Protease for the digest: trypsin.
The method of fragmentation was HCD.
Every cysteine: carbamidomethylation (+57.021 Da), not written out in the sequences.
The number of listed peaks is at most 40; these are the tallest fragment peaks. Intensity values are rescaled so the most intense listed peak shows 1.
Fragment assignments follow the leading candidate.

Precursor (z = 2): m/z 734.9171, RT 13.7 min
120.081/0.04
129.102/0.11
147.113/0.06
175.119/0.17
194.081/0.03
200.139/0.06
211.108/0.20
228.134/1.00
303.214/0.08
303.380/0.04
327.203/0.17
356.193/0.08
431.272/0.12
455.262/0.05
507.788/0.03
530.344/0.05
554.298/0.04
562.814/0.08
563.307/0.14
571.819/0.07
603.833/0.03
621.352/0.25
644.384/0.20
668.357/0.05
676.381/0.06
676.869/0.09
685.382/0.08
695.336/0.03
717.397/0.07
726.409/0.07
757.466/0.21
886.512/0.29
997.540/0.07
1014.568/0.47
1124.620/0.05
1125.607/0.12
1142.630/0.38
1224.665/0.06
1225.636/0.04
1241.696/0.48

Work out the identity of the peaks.
175.119 y1
200.139 a2
211.108 b2-NH3
228.134 b2
303.214 y2
327.203 b3
356.193 QVQ internal
431.272 y3
455.262 b4
507.788 y8 2+
530.344 y4
562.814 y9-H2O 2+
563.307 y9-NH3 2+
571.819 y9 2+
621.352 y10 2+
644.384 y5
676.381 y11-H2O 2+
676.869 y11-NH3 2+
685.382 y11 2+
695.336 b6-NH3
726.409 precursor-NH3 2+
757.466 y6
886.512 y7
997.540 y8-NH3
1014.568 y8
1124.620 y9-H2O
1125.607 y9-NH3
1142.630 y9
1224.665 y10-NH3
1241.696 y10

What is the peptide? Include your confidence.
1. VQVQQEINVQKR (prob. 99%)

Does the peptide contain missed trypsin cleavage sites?
Yes: after K11 (1 in all).

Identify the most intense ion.
Peak at m/z 228.134, assigned b2: the first 2 residues (VQ), charge 1+.